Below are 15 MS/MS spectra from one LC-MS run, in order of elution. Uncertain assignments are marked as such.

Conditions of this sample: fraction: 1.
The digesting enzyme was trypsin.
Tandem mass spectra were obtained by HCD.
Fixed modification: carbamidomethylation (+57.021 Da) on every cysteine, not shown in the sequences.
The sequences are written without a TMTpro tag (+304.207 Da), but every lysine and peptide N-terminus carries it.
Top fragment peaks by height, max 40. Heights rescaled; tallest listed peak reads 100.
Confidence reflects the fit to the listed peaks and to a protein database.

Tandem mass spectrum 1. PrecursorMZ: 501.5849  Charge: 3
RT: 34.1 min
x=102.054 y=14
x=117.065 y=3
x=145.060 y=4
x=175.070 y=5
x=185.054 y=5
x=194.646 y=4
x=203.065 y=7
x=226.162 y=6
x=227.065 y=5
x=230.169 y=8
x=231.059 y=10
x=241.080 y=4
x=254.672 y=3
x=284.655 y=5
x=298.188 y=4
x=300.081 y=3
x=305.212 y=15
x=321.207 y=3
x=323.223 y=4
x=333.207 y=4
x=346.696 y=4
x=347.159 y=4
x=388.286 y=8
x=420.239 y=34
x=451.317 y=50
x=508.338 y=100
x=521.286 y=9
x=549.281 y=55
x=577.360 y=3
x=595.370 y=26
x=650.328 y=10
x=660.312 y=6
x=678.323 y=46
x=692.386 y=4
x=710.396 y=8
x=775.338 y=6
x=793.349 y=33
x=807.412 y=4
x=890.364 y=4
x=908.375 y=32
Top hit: DEEDDSGK - near certain
Theoretical neutral mass: 1501.7393 Da; Matched intensity: 91%; Cleavage: one end was not made by the enzyme
Peaks accounted for:
mz,ion
451.317,y1
226.162,y1²⁺
508.338,y2
254.672,y2²⁺
595.370,y3
298.188,y3²⁺
710.396,y4
420.239,b1
549.281,b2
678.323,b3
793.349,b4
908.375,b5
577.360,y3-H2O
692.386,y4-H2O
346.696,y4-H2O²⁺
807.412,y5-H2O
660.312,b3-H2O
775.338,b4-H2O
890.364,b5-H2O
521.286,a2
650.328,a3
117.065,SG-CO internal
145.060,SG internal
175.070,DS-CO internal
185.054,DS-H2O internal
203.065,DS internal
231.059,DD internal
102.054,E immonium
305.212,whole tag

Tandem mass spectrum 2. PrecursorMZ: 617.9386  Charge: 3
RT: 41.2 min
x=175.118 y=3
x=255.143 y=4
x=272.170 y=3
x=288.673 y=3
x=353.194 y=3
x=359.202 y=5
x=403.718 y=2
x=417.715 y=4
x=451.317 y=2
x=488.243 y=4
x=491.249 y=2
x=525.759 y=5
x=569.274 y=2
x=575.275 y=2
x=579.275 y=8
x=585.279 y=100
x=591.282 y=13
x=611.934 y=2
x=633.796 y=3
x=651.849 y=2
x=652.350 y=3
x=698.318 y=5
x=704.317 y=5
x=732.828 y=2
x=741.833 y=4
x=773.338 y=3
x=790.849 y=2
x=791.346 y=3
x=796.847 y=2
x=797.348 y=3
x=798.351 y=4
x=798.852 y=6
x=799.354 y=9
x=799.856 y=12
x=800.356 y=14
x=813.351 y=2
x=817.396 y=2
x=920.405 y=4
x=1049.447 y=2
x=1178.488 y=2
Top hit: RDEEFS(ph)SEESPR - near certain
Theoretical neutral mass: 1850.8008 Da; Matched intensity: 65%
Peaks accounted for:
mz,ion
175.118,y1
272.170,y2
359.202,y3
488.243,y4
704.317,y6
288.673,b2²⁺
353.194,b3²⁺
417.715,b4²⁺
491.249,b5²⁺
255.143,y2-NH3
773.338,y7-H3PO4
920.405,y8-H3PO4
1049.447,y9-H3PO4
1178.488,y10-H3PO4
817.396,b4-NH3
525.759,b6-H3PO4²⁺
569.274,b7-H3PO4²⁺
633.796,b8-H3PO4²⁺
698.318,b9-H3PO4²⁺
741.833,b10-H3PO4²⁺
585.279,prec-H3PO4³⁺
611.934,prec-H2O³⁺

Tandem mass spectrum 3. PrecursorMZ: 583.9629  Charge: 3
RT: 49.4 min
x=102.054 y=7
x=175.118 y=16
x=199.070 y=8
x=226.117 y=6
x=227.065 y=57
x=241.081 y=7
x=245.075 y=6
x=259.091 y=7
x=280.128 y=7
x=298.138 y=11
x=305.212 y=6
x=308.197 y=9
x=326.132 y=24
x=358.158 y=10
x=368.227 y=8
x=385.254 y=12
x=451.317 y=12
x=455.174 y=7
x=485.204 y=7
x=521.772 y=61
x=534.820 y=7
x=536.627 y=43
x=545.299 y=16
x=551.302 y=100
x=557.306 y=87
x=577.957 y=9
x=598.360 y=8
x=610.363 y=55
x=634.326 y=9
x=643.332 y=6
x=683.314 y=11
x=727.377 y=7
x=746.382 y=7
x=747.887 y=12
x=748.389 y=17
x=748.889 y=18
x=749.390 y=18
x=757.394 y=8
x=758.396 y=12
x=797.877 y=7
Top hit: GPRPCTS(ph)PQPLR - toss-up
Peaks accounted for:
mz,ion
175.118,y1
385.254,y3
610.363,y5
308.197,b3²⁺
683.314,b9²⁺
368.227,y3-NH3
598.360,b3-NH3
521.772,b7-H3PO4²⁺
634.326,b9-H3PO4²⁺
551.302,prec-H3PO4³⁺
577.957,prec-H2O³⁺
226.117,PQ internal
305.212,whole tag

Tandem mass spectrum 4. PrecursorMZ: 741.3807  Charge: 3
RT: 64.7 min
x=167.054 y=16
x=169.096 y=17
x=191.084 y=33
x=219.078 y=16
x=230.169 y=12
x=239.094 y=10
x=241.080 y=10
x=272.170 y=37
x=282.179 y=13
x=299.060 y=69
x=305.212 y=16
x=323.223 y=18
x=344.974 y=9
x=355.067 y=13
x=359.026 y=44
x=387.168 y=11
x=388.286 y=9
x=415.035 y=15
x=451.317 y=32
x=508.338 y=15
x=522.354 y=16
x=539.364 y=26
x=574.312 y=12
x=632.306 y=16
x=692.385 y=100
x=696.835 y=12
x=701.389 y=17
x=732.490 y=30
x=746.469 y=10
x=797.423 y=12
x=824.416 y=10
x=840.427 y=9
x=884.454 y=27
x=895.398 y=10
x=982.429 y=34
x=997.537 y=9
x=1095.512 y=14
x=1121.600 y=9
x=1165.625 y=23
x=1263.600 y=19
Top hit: ES(ph)PHSPGVEDAPIAK - toss-up; ESPHS(ph)PGVEDAPIAK - long shot
Too few site-determining ions to place the modification firmly.
Peaks accounted for (best match):
mz,ion
451.317,y1
522.354,y2
732.490,y4
824.416,b5-H3PO4
696.835,b11-H3PO4²⁺
305.212,whole tag

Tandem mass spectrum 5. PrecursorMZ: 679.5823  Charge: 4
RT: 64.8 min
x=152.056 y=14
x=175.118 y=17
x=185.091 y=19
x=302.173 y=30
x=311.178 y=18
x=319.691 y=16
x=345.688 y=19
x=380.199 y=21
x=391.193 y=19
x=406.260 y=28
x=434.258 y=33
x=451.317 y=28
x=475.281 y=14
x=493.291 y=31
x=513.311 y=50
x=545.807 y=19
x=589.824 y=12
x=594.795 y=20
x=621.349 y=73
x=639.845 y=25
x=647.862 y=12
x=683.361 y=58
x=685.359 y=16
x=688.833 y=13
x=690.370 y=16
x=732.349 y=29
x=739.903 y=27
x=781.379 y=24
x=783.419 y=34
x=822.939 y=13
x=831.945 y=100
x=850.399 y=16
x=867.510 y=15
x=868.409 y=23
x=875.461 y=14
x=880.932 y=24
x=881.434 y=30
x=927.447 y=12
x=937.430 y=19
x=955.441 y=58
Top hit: TSQCSSPSLSTSPGS(ph)PTRPQIR - very likely
Theoretical neutral mass: 2714.3019 Da; Matched intensity: 78%
Peaks accounted for:
mz,ion
175.118,y1
513.311,y4
867.510,y7
434.258,y7²⁺
594.795,y10²⁺
688.833,y12²⁺
732.349,y13²⁺
880.932,y16²⁺
406.260,b1
493.291,b2
621.349,b3
781.379,b4
868.409,b5
955.441,b6
545.807,y10-H3PO4²⁺
639.845,y12-H3PO4²⁺
683.361,y13-H3PO4²⁺
739.903,y14-H3PO4²⁺
783.419,y15-H3PO4²⁺
831.945,y16-H3PO4²⁺
875.461,y17-H3PO4²⁺
475.281,b2-H2O
850.399,b5-H2O
937.430,b6-H2O
927.447,a6
185.091,SP internal
881.434,y16²⁺ isotope

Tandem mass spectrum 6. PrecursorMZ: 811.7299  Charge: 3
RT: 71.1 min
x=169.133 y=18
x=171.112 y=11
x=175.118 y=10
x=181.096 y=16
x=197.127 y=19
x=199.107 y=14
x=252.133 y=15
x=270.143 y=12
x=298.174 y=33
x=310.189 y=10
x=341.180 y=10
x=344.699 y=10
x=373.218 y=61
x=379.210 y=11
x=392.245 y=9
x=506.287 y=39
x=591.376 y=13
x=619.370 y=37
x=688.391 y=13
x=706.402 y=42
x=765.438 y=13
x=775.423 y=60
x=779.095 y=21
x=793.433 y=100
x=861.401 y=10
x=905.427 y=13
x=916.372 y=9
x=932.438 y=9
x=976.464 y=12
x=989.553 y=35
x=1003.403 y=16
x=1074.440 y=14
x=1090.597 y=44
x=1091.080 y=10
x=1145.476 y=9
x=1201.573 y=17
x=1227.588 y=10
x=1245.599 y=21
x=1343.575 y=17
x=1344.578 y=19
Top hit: SNISSPVTPTAASSSSTT(ph)PTR - toss-up; SNISSPVTPTAASSSS(ph)TTPTR - long shot; SNISSPVTPTAASSS(ph)STTPTR - long shot; SNISSPVTPTAASSSST(ph)TPTR - long shot
Too few site-determining ions to place the modification firmly.
Peaks accounted for (best match):
mz,ion
175.118,y1
373.218,y3
916.372,y8
1003.403,y9
1074.440,y10
1145.476,y11
1343.575,y13
392.245,b1
506.287,b2
619.370,b3
706.402,b4
793.433,b5
989.553,b7
1090.597,b8
905.427,y9-H3PO4
976.464,y10-H3PO4
1245.599,y13-H3PO4
688.391,b4-H2O
775.423,b5-H2O
591.376,a3
765.438,a5
169.133,PV-CO internal
171.112,TP-CO internal
181.096,TP-H2O internal
197.127,PV internal
199.107,TP internal
252.133,PTA-H2O internal
270.143,PTA internal
298.174,PVT internal
341.180,PTAA internal
1344.578,y13 isotope

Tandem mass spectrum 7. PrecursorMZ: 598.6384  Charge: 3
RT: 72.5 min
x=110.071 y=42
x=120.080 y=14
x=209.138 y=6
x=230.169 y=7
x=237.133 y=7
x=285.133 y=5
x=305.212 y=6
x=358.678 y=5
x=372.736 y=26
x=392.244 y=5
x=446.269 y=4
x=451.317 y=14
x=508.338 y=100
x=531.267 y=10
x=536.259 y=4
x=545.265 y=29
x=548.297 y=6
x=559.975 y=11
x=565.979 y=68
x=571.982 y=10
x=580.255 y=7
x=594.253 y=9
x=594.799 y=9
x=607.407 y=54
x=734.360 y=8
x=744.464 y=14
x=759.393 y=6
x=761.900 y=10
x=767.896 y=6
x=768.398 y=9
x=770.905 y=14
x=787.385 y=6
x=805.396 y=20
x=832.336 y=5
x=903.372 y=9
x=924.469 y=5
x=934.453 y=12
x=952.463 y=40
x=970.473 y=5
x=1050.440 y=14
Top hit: SS(ph)SGEAFHVGK - toss-up; SSS(ph)GEAFHVGK - toss-up
Too few site-determining ions to place the modification firmly.
Peaks accounted for (best match):
mz,ion
451.317,y1
508.338,y2
607.407,y3
744.464,y4
372.736,y4²⁺
446.269,y5²⁺
392.244,b1
832.336,b5
903.372,b6
1050.440,b7
594.253,b8²⁺
548.297,b3-H3PO4
734.360,b5-H3PO4
805.396,b6-H3PO4
952.463,b7-H3PO4
545.265,b8-H3PO4²⁺
594.799,b9-H3PO4²⁺
565.979,prec-H3PO4³⁺
209.138,HV-CO internal
237.133,HV internal
285.133,FH internal
110.071,H immonium
120.080,F immonium
305.212,whole tag

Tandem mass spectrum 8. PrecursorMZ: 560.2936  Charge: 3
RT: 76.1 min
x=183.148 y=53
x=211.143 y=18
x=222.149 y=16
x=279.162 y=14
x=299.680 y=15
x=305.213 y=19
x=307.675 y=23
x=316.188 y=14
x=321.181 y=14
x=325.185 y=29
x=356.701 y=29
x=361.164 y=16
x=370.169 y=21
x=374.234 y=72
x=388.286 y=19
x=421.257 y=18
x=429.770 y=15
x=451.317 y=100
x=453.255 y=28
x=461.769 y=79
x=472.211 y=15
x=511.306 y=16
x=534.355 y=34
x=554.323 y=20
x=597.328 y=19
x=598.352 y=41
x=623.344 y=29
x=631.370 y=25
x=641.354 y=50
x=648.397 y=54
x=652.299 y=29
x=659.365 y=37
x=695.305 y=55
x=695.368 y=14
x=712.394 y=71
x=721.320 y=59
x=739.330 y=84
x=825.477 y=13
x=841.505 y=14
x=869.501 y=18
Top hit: S(ph)PTSPLNM(ox)K - near certain
Theoretical neutral mass: 1677.8658 Da; Matched intensity: 61%
Peaks accounted for:
mz,ion
451.317,y1
598.352,y2
299.680,y2²⁺
712.394,y3
356.701,y3²⁺
825.477,y4
461.769,y5²⁺
472.211,b1
534.355,y2-CH4SO
648.397,y3-CH4SO
695.368,y3-NH3
429.770,y5-CH4SO²⁺
453.255,y5-NH3²⁺
652.299,b3-H2O
659.365,b4-H3PO4
739.330,b4-H2O
869.501,b6-H3PO4
183.148,PL-CO internal
211.143,PL internal
325.185,PLN internal
305.213,whole tag

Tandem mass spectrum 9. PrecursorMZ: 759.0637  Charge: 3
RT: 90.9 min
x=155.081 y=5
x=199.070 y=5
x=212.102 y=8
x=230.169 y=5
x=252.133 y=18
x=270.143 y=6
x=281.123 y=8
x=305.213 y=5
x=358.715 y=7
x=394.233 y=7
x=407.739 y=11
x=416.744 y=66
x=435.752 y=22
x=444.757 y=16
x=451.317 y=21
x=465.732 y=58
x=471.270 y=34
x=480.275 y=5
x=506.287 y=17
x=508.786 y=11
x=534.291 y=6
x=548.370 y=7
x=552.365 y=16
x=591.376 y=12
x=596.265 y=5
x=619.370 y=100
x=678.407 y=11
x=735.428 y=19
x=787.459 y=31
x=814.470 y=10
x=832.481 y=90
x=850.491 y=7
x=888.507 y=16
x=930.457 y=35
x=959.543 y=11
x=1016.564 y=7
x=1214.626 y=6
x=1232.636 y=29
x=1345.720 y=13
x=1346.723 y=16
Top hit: SNLPATAGSEIPGGS(ph)TK - very likely
Theoretical neutral mass: 2274.1754 Da; Matched intensity: 79%
Peaks accounted for:
mz,ion
451.317,y1
552.365,y2
930.457,y6
465.732,y6²⁺
506.287,b2
619.370,b3
787.459,b5
888.507,b6
959.543,b7
1016.564,b8
1232.636,b10
1345.720,b11
678.407,y4-H3PO4
735.428,y5-H3PO4
832.481,y6-H3PO4
416.744,y6-H3PO4²⁺
1214.626,b10-H2O
591.376,a3
155.081,PG internal
212.102,PGG internal
252.133,PAT-H2O internal
270.143,PAT internal
305.213,whole tag
1346.723,b11 isotope

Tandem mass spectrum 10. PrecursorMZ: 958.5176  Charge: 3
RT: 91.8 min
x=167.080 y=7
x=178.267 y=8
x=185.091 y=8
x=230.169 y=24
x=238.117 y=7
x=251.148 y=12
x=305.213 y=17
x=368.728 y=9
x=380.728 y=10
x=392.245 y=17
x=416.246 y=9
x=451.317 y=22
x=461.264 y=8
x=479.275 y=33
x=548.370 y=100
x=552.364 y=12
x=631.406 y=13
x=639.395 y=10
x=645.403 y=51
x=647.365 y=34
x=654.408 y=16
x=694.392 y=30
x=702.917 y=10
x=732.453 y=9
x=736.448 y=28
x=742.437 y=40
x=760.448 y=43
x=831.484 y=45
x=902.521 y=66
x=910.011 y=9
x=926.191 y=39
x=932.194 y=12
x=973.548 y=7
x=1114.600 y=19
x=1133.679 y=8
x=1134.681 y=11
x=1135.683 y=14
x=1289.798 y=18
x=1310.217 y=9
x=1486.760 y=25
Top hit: SSPALAAPDASVDPKET(ph)PK - near certain
Theoretical neutral mass: 2872.5405 Da; Matched intensity: 72%
Peaks accounted for:
mz,ion
451.317,y1
548.370,y2
694.392,y6²⁺
392.245,b1
479.275,b2
647.365,b4
760.448,b5
831.484,b6
902.521,b7
1114.600,b9
1486.760,b13
631.406,y3-H3PO4
380.728,y4-H3PO4²⁺
1289.798,y6-H3PO4
645.403,y6-H3PO4²⁺
702.917,y7-H3PO4²⁺
461.264,b2-H2O
742.437,b5-H2O
732.453,a5
167.080,SP-H2O internal
185.091,SP internal
305.213,whole tag

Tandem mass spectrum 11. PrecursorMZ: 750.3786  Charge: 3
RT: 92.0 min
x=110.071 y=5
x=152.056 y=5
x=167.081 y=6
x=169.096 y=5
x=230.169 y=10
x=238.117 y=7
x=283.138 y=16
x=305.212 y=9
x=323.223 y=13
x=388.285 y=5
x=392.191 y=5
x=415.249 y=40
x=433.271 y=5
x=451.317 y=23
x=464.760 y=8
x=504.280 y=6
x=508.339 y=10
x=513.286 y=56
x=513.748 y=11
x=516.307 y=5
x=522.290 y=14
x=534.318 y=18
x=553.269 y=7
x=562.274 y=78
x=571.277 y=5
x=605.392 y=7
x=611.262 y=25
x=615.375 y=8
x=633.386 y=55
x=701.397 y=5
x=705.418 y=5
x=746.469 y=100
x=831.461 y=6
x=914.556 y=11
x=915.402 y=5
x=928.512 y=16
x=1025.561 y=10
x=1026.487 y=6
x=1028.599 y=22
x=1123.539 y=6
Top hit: GATVLPANPPGS(ph)AGS(ph)GK - very likely
Theoretical neutral mass: 2248.1151 Da; Matched intensity: 65%
Peaks accounted for:
mz,ion
451.317,y1
508.339,y2
611.262,y9²⁺
433.271,b2
534.318,b3
633.386,b4
746.469,b5
914.556,b7
1028.599,b8
705.418,y5-H3PO4
1026.487,y8-H3PO4
513.748,y8-H3PO4²⁺
1123.539,y9-H3PO4
562.274,y9-H3PO4²⁺
516.307,b3-H2O
615.375,b4-H2O
605.392,a4
169.096,PA internal
283.138,PAN internal
305.212,whole tag

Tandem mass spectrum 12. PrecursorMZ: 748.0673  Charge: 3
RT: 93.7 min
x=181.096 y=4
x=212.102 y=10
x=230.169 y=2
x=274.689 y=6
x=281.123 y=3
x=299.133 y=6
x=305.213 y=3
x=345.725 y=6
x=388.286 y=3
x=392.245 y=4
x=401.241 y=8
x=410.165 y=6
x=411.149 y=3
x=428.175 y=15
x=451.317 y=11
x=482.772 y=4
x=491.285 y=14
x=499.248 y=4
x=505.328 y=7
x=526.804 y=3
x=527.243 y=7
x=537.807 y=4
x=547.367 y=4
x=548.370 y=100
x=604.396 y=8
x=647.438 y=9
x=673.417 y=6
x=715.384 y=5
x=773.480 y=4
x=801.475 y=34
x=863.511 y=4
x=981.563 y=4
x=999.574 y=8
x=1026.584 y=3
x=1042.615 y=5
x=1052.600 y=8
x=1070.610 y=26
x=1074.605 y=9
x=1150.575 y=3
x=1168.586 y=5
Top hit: SLVS(ph)QPTAPNSEVPK - near certain
Theoretical neutral mass: 2241.1903 Da; Matched intensity: 76%
Peaks accounted for:
mz,ion
451.317,y1
548.370,y2
274.689,y2²⁺
647.438,y3
863.511,y5
1074.605,y7
537.807,y7²⁺
392.245,b1
505.328,b2
604.396,b3
1168.586,b8
673.417,b4-H3PO4
801.475,b5-H3PO4
999.574,b7-H3PO4
1070.610,b8-H3PO4
1150.575,b8-H2O
212.102,PN internal
281.123,PNS-H2O internal
299.133,PNS internal
428.175,PNSE internal
527.243,PNSEV internal
305.213,whole tag

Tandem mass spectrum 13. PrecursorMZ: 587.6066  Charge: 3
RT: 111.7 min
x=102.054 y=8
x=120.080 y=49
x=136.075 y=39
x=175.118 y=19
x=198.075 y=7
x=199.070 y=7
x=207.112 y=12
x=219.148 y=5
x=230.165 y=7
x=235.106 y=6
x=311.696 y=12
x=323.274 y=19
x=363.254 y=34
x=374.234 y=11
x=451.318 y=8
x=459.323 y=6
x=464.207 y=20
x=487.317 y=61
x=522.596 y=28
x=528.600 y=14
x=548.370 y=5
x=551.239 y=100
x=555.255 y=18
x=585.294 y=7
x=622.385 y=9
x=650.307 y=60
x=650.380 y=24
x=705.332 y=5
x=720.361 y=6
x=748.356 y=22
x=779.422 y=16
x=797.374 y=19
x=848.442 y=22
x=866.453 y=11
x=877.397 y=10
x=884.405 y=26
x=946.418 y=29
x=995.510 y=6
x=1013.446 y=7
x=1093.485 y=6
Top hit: S(ph)LYESFVSSSDR - near certain
Theoretical neutral mass: 1759.7991 Da; Matched intensity: 71%
Peaks accounted for:
mz,ion
175.118,y1
464.207,y4
551.239,y5
650.307,y6
797.374,y7
884.405,y8
1013.446,y9
585.294,b2
748.356,b3
877.397,b4
487.317,b2-H3PO4
650.380,b3-H3PO4
779.422,b4-H3PO4
866.453,b5-H3PO4
946.418,b5-H2O
1093.485,b6-H2O
720.361,a3
207.112,SF-CO internal
235.106,SF internal
102.054,E immonium
120.080,F immonium
136.075,Y immonium

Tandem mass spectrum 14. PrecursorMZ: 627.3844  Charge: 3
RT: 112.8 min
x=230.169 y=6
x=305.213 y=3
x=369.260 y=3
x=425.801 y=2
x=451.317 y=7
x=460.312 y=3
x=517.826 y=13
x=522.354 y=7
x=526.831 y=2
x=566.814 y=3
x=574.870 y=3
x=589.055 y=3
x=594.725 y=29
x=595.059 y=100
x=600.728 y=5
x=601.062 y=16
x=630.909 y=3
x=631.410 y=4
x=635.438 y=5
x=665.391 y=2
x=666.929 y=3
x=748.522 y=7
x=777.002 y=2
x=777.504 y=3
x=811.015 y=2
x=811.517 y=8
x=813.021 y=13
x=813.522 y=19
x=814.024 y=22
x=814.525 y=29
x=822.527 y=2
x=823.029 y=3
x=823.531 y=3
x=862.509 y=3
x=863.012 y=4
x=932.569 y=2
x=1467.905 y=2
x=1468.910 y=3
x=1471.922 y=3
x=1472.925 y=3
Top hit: KIS(ph)DILAK - near certain
Theoretical neutral mass: 1879.1365 Da; Matched intensity: 26%
Peaks accounted for:
mz,ion
451.317,y1
522.354,y2
635.438,y3
748.522,y4
369.260,b1²⁺
425.801,b2²⁺
566.814,b4²⁺
932.569,y6-H3PO4
460.312,b3-H3PO4²⁺
517.826,b4-H3PO4²⁺
630.909,b6-H3PO4²⁺
594.725,prec-H3PO4³⁺
305.213,whole tag
631.410,b6-H3PO4²⁺ isotope

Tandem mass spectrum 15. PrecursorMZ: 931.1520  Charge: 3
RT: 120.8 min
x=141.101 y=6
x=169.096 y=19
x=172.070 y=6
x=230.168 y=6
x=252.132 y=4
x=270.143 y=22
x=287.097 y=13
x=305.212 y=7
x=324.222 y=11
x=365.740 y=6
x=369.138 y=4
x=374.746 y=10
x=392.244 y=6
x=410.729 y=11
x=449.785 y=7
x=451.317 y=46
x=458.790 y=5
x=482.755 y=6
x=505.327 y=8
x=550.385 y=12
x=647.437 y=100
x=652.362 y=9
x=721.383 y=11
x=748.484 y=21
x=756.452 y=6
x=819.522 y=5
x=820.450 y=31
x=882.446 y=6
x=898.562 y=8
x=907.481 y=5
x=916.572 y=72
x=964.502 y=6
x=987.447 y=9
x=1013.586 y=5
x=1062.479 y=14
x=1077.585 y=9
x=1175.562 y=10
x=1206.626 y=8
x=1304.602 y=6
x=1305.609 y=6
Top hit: SLM(ox)S(ph)VSGIESVNGDVPATPVK - near certain
Theoretical neutral mass: 2790.4372 Da; Matched intensity: 92%
Peaks accounted for:
mz,ion
451.317,y1
550.385,y2
647.437,y3
324.222,y3²⁺
748.484,y4
374.746,y4²⁺
819.522,y5
916.572,y6
458.790,y6²⁺
392.244,b1
505.327,b2
652.362,b3
1062.479,b7
1175.562,b8
1304.602,b9
365.740,y4-H2O²⁺
898.562,y6-H2O
449.785,y6-H2O²⁺
721.383,b4-H3PO4
820.450,b5-H3PO4
907.481,b6-H3PO4
987.447,b6-H2O
964.502,b7-H3PO4
1077.585,b8-H3PO4
1206.626,b9-H3PO4
141.101,PA-CO internal
169.096,PA internal
172.070,NG internal
252.132,PAT-H2O internal
270.143,PAT internal
287.097,NGD internal
305.212,whole tag
1305.609,b9 isotope